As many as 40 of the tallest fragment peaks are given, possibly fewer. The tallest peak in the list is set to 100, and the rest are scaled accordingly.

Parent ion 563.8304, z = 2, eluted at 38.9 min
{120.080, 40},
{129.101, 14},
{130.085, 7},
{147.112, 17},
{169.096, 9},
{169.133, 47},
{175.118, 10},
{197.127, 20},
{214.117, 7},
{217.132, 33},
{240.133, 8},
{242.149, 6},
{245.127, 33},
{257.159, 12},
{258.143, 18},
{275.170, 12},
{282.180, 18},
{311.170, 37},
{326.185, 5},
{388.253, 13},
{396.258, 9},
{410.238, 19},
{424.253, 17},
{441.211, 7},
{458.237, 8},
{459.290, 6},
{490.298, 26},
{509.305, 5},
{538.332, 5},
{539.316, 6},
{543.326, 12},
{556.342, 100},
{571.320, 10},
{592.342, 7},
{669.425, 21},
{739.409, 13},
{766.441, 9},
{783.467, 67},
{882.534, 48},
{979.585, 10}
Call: FPVNLPALQK
Probability correct: 0.99
Modifications: none; Elemental formula: C54H87N13O13; Mass error: -7.4 ppm; Backbone bonds with an ion: 9 of 9; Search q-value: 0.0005; Protein match: Large ribosomal subunit protein bL19 (rplS, A5FHV5); Residues: 75-84; Species: Flavobacterium johnsoniae; Peptide ends: one end was not made by the enzyme
What each peak is: 147.112 y1 | 275.170 y2 | 388.253 y3 | 459.290 y4 | 556.342 y5 | 669.425 y6 | 783.467 y7 | 882.534 y8 | 979.585 y9 | 490.298 y9++ | 245.127 b2 | 458.237 b4 | 571.320 b5 | 739.409 b7 | 129.101 y1-H2O | 130.085 y1-NH3 | 257.159 y2-H2O | 258.143 y2-NH3 | 539.316 y5-NH3 | 766.441 y7-NH3 | 326.185 b3-H2O | 441.211 b4-NH3 | 217.132 a2 | 543.326 a5 | 169.096 int PA | 169.133 int PV-CO | 197.127 int PV | 214.117 int VN | 242.149 int LQ | 282.180 int LPA | 311.170 int PVN | 410.238 int PALQ | 424.253 int PVNL | 592.342 int PVNLPA | 120.080 immonium F

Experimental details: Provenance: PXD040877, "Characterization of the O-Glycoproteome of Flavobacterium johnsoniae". Sample from Flavobacterium johnsoniae UW101. Sample conditions: strain: UW101; material: soluble fraction; extract: SDS-PAGE gel bands, trypsin digest. The digest was prepared with trypsin. Instrument of acquisition: Orbitrap Fusion Lumos.